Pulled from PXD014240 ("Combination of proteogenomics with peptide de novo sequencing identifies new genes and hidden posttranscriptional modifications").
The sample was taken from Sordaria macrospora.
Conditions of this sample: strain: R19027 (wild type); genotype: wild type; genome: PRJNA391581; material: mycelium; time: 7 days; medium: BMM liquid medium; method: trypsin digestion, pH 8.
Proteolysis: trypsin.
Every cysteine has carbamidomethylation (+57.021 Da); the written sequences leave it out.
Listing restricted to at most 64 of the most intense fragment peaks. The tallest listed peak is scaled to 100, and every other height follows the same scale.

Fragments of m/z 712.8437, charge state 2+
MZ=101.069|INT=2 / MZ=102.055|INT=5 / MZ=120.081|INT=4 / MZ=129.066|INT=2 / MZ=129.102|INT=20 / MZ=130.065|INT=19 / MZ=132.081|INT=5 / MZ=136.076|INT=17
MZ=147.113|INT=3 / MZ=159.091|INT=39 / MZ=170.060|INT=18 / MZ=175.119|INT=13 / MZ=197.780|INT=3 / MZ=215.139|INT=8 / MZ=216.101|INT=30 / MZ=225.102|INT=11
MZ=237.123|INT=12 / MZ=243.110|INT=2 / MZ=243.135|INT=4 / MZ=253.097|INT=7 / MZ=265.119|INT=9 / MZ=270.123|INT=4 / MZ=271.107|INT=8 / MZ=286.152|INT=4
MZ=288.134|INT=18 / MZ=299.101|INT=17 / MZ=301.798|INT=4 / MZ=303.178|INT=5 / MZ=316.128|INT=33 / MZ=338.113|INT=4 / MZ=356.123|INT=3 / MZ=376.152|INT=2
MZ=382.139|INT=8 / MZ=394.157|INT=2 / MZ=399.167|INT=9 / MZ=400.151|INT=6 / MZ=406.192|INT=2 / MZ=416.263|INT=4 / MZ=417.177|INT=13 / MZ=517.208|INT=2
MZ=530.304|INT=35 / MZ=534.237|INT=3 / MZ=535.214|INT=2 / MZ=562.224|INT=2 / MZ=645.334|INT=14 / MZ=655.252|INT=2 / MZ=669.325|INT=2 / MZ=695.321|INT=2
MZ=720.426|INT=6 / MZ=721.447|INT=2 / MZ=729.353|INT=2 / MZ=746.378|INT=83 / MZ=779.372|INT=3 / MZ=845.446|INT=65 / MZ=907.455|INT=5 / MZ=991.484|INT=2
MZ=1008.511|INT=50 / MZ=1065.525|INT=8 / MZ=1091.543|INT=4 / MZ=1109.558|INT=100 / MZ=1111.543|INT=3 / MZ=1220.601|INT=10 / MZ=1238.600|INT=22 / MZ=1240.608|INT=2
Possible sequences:
* WETYVTDNLQR (confident, 99%)
PTMs: none
Precursor error: -0.2 ppm
Explained intensity: 70%
Protein: Aminopeptidase (SMACR_00380, A0A8S8ZP02)
Location: 457-467
Measured neutral mass: 1423.673 Da
Specificity: one end was not made by the enzyme
Ion assignments: y9+ 1109.56 | y6+ 746.38 | y7+ 845.45 | y8+ 1008.51 | Imm-W 159.09 | y4+ 530.30 | b2+ 316.13 | y10+ 1238.60 | a2+ 288.13 | Imm-Y 136.08 | y5+ 645.33 | y1+ 175.12 | b3+ 417.18 | internal-TY-CO 237.12 | y10-H2O+ 1220.60 | b3-H2O+ 399.17 | internal-TY 265.12 | y2+ 303.18 | Imm-E 102.06 | y9-H2O+ 1091.54 | y3+ 416.26 | y2-NH3+ 286.15 | y6-NH3+ 729.35 | b4-H2O+ 562.22 | y8-NH3+ 991.48